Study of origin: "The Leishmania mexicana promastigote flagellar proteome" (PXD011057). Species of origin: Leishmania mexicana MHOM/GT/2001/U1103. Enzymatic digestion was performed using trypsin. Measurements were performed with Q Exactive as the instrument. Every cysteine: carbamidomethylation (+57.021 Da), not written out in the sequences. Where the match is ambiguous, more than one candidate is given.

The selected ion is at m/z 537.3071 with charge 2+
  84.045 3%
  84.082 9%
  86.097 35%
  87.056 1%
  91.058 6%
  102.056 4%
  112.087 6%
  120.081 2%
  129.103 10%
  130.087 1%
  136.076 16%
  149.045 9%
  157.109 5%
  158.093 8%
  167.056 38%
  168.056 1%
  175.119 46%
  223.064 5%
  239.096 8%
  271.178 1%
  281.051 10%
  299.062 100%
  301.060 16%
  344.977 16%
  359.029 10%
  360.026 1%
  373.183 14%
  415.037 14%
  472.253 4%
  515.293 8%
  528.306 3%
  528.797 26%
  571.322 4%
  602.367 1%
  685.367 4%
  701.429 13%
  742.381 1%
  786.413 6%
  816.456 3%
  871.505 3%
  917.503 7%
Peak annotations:
y1 +R: 175.12
y5: 602.37
y6 +V: 701.43
y7 +D: 816.46
y8 +T: 917.50
b3 +RTD: 373.18
b4 +V: 472.25
b5 +V: 571.32
b6 +N: 685.37
b7 +T: 786.41
y1-H2O: 157.11
y1-NH3: 158.09
y2-NH3: 271.18
prec-H2O 2+: 528.31
prec-NH3 2+: 528.80
L/I immonium: 86.10
N immonium: 87.06
R-NH3 immonium: 112.09
Best hit: RTDVVNTLR - 99%
PTMs: none
Formula: C44H80N16O15
Calculated mass: 1072.5989 Da
Error: +0.7 ppm
Matched intensity: 39%
Bond coverage: 8 of 8
From protein: ER membrane protein complex subunit 1 (LMXM_33_4130, E9B5K8)
Species: Leishmania mexicana
Measured neutral mass: 1072.600 Da
Order taken from the database: none